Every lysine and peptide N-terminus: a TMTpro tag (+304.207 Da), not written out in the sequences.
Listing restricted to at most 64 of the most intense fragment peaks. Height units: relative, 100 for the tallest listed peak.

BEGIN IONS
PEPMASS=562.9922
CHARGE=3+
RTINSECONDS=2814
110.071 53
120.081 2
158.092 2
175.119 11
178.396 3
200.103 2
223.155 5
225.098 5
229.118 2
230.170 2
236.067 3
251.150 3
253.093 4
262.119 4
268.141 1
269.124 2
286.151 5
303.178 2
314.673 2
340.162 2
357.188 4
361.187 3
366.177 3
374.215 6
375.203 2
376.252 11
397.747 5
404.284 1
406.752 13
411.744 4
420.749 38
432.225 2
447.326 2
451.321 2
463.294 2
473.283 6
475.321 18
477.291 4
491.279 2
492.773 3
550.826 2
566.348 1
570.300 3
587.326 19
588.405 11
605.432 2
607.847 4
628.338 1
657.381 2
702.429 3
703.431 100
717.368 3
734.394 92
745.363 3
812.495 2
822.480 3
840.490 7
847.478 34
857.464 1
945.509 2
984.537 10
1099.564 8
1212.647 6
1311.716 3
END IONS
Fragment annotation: {"175.119": "y1 +R", "303.178": "y2 +Q", "374.215": "y3 +A", "473.283": "y4 +V", "587.326": "y5 +N", "734.394": "y6 +F", "847.478": "y7 +I", "984.537": "y8 +H", "492.773": "y8^2+", "1099.564": "y9 +D", "1212.647": "y10 +L", "1311.716": "y11 +V", "376.252": "b1 +A", "475.321": "b2 +V", "588.405": "b3 +L", "703.431": "b4 +D", "840.490": "b5 +H", "420.749": "b5^2+", "477.291": "b6^2+ +I", "550.826": "b7^2+ +F", "607.847": "b8^2+ +N", "657.381": "b9^2+ +V", "158.092": "y1-NH3", "286.151": "y2-NH3", "357.188": "y3-NH3", "570.300": "y5-NH3", "717.368": "y6-NH3", "822.480": "b5-H2O", "411.744": "b5-H2O^2+", "447.326": "a2", "812.495": "a5", "200.103": "internal-AQ", "223.155": "internal-HI-CO", "225.098": "internal-DH-CO", "229.118": "internal-LD", "251.150": "internal-HI", "253.093": "internal-DH", "262.119": "internal-FN", "361.187": "internal-FNV", "366.177": "internal-LDH", "375.203": "internal-IFN", "432.225": "internal-FNVA", "110.071": "H immonium", "120.081": "F immonium"}
Candidate: AVLDHIFNVAQR (0.99)
Molecular formula: C70[13C]7H124N20[15N]2O20; Backbone bonds with an ion: 11 of 11; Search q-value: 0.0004; Species: Saccharomyces cerevisiae; Precursor neutral mass: 1685.955 Da; Order not shown by the fragments: none

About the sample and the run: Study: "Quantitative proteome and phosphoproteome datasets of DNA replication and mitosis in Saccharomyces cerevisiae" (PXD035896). The sample analysed here came from Saccharomyces cerevisiae. Conditions of this sample: strain: W303; material: cells; genotype: wild type; medium: YEPD (yeast extract, peptone, glucose); method: TMT isobaric labelling. The enzyme used for digestion was trypsin. The fragments were produced by HCD.